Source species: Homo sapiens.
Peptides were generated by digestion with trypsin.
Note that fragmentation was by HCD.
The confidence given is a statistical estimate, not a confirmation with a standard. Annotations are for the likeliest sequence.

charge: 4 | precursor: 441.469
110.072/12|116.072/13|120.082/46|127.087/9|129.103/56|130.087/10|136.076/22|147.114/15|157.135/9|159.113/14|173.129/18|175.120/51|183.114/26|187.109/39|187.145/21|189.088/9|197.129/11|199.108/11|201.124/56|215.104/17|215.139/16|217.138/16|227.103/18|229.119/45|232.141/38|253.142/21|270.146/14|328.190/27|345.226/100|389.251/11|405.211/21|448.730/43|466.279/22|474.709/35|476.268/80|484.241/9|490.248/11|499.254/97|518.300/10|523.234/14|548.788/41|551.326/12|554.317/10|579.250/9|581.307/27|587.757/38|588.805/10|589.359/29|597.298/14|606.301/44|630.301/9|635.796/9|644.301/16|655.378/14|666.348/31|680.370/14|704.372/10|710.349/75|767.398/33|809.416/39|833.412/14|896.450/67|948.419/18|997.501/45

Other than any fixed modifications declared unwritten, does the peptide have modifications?
Modifications to report: none.

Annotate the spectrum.
175.12 y(1)
232.14 y(2)
345.23 y(3)
476.27 y(4)
948.42 b(8)
474.71 b(8)²⁺
523.23 b(9)²⁺
587.76 b(10)²⁺
644.30 b(11)²⁺
579.25 b(10)-NH3²⁺

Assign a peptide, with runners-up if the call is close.
#1 KMDTNKDDPELMLGR (confidence 99%)

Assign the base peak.
m/z 345.226, ion y(3), the last 3 residues (LGR), charge 1+.

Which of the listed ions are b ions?
b8, b9, b10 and b11.

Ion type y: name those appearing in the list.
y1, y2, y3 and y4.

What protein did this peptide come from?
Serine/threonine-protein kinase mTOR (MTOR, P42345), residues 1466 to 1480.